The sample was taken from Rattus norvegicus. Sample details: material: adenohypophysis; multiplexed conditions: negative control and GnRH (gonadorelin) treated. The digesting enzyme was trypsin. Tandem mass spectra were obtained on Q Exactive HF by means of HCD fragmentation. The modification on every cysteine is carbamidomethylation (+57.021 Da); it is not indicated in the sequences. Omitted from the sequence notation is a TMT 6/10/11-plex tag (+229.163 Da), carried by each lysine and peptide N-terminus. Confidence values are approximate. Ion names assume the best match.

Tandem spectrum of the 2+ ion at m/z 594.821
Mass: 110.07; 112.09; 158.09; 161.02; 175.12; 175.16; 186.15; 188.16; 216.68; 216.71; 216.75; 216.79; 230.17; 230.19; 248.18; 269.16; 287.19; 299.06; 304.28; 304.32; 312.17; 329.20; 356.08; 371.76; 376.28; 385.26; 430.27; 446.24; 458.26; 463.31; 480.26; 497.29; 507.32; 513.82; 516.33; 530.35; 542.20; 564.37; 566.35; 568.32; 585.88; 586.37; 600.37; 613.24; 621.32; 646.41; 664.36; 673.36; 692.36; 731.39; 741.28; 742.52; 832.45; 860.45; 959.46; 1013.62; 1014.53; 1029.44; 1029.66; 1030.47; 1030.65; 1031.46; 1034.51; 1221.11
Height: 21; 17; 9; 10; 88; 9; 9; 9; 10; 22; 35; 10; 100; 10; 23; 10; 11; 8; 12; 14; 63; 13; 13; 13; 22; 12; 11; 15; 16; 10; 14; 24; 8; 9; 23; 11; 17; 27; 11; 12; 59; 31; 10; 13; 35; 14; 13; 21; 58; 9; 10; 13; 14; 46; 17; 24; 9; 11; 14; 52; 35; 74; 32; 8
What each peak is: y1 at 175.12, y3 at 329.20, y5 at 497.29, y6 at 568.32, y7 at 731.39, b1 at 287.19, b3 at 458.26, b4 at 621.32, b5 at 692.36, b7 at 860.45, b9 at 1014.53, y1-NH3 at 158.09, y3-NH3 at 312.17, y5-NH3 at 480.26, a3 at 430.27, a7 at 832.45, immonium R-NH3 at 112.09, tag ion at 230.17
Call: GGNYAPAPGR
Chance of being right: 0.99
PTMs: only the fixed ones
Molecular formula: C49[13C]4H82N15[15N]O15
Intensity explained: 39%
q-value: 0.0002
Order not shown by the fragments: G2-N3, P6-A7, P8-G9